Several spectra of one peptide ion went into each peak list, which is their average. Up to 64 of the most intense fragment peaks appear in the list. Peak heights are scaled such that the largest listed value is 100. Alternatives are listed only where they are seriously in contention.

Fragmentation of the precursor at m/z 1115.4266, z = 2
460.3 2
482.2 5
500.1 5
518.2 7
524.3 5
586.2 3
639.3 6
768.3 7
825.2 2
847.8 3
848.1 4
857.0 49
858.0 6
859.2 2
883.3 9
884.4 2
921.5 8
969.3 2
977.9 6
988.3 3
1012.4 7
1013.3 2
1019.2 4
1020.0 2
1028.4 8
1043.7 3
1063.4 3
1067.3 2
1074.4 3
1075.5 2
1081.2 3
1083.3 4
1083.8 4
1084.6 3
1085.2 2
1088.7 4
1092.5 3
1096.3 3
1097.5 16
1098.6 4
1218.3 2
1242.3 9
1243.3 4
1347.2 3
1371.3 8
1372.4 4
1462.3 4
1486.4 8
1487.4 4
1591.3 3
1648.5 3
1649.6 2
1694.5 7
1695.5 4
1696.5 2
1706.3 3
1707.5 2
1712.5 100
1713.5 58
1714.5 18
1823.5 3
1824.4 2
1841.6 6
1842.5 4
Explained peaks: 524.3 (y4), 639.3 (y5 +D), 768.3 (y6 +E), 883.3 (y7 +D), 1012.4 (y8 +E), 1242.3 (y10 +DD), 1371.3 (y11 +E), 1486.4 (y12 +D), 1712.5 (y14 +PE), 857.0 (y14++), 1841.6 (y15 +E), 921.5 (y15++), 518.2 (b5), 988.3 (b9), 1218.3 (b11 +DD), 1462.3 (b13 +ED), 1694.5 (y14-H2O), 1823.5 (y15-H2O), 500.1 (b5-H2O), 884.4 (y7 isotope), 1013.3 (y8 isotope), 1243.3 (y10 isotope), 1372.4 (y11 isotope), 1487.4 (y12 isotope), 1713.5 (y14 isotope), 1824.4 (y15-H2O isotope), 1842.5 (y15 isotope)
Top hit: SSTLEPEDEDDEDEDTM[Oxidation]TR (99%)
Modified residues: oxidation on M17 | Theoretical neutral mass: 2228.8387 Da | Order not shown by the fragments: S1-L4, P6-E7, T16-R19

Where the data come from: Sample organism: Rattus norvegicus. The fragments were produced by CID. Low-resolution MS/MS; allow 0.5 m/z on fragment masses.